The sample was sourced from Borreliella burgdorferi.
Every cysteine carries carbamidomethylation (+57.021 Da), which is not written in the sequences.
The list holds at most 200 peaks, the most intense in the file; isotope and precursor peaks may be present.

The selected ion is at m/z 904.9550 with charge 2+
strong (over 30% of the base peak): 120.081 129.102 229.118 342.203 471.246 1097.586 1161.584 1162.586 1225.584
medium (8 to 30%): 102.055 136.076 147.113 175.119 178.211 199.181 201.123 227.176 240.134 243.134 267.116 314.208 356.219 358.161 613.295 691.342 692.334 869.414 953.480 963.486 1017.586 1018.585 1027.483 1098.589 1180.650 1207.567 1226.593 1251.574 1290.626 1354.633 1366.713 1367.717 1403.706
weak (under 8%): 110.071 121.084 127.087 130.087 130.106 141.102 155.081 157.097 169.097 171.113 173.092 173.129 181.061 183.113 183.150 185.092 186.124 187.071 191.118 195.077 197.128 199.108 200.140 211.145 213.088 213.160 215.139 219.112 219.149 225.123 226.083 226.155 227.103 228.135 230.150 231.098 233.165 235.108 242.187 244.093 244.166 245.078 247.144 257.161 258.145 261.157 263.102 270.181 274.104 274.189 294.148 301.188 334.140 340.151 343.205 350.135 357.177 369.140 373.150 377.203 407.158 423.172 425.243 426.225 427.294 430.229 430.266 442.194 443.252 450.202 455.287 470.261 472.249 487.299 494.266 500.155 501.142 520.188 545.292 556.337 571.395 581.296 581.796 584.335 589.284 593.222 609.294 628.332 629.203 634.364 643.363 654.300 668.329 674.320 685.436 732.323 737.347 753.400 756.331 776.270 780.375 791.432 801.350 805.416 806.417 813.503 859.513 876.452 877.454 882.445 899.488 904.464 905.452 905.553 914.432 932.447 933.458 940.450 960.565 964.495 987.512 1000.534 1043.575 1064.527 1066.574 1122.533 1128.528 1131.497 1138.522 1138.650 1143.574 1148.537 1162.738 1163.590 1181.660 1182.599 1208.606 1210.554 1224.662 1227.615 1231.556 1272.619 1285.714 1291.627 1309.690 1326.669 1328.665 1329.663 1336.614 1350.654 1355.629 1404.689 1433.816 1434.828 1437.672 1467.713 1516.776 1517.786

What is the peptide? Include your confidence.
IDILEPTSALM(ox)DSLM(ox)K
ID confidence: 99%

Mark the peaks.
147.113 [y1]; 294.148 [y2]; 494.266 [y4]; 609.294 [y5]; 756.331 [y6]; 869.414 [y7]; 940.450 [y8]; 1027.483 [y9]; 1128.528 [y10]; 1225.584 [y11]; 613.295 [y11++]; 1354.633 [y12]; 1467.713 [y13]; 229.118 [b2]; 342.203 [b3]; 455.287 [b4]; 584.335 [b5]; 129.102 [y1-H2O]; 130.087 [y1-NH3]; 230.150 [y2-CH4SO]; 430.266 [y4-CH4SO]; 545.292 [y5-CH4SO]; 692.334 [y6-CH4SO]; 805.416 [y7-CH4SO]; 876.452 [y8-CH4SO]; 963.486 [y9-CH4SO]; 1064.527 [y10-CH4SO]; 1161.584 [y11-CH4SO]; 1207.567 [y11-H2O]; 581.296 [y11-CH4SO++]; 1290.626 [y12-CH4SO]; 1336.614 [y12-H2O]; 1403.706 [y13-CH4SO]; 1182.599 [b11-H2O]; 201.123 [a2]; 314.208 [a3]; 427.294 [a4]; 556.337 [a5]; 356.219 [internal ILE]; 357.177 [internal PTSA]; 470.261 [internal PTSAL]; 471.246 [internal DILE]; 102.055 [E immonium]; 130.106 [y1-H2O 13C]; 343.205 [b3 13C]; 472.249 [internal DILE 13C]; 581.796 [y11-CH4SO++ 13C]; 806.417 [y7-CH4SO 13C]; 877.454 [y8-CH4SO 13C]; 964.495 [y9-CH4SO 13C]; 1162.586 [y11-CH4SO 13C]; 1163.590 [y11-CH4SO 13C2]; 1226.593 [y11 13C]; 1227.615 [y11 13C2]; 1291.627 [y12-CH4SO 13C]; 1355.629 [y12 13C]; 1404.689 [y13-CH4SO 13C]

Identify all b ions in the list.
b2, b3, b4 and b5.

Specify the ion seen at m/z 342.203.
m/z 342.203 corresponds to b3, i.e. the first 3 residues (IDI), charge 1+.